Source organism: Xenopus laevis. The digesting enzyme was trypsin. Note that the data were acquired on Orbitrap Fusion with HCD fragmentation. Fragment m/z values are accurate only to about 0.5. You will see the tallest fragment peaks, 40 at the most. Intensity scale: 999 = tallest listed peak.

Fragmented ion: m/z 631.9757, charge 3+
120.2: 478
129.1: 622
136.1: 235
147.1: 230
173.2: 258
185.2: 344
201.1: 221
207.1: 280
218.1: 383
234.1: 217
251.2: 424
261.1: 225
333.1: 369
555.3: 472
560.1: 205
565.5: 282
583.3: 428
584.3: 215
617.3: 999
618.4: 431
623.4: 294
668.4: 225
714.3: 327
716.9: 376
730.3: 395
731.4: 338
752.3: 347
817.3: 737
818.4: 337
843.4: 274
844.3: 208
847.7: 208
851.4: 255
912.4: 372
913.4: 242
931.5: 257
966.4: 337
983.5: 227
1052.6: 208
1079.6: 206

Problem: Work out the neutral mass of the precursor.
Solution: 1892.905 Da, obtained as 3 × (m/z − 1.00728).

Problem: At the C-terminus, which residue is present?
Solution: Lysine, written K.

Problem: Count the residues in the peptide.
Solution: 17 residues in total.

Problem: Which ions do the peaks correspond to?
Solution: y1 = 147.1; y2 = 218.1; y3 = 333.1; y6 = 617.3; y7 = 730.3; y8 = 817.3; b2 = 251.2; b5 = 583.3; b6 = 714.3; b7 = 843.4; y1-H2O = 129.1; y2-NH3 = 201.1; b2-NH3 = 234.1; imm F = 120.2; b5 iso1 = 584.3; y6 iso1 = 618.4; y8 iso1 = 818.4

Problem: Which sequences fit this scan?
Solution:
* IHFGQMESFSLGNLDAK, probability 0.99

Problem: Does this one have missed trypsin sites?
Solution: None.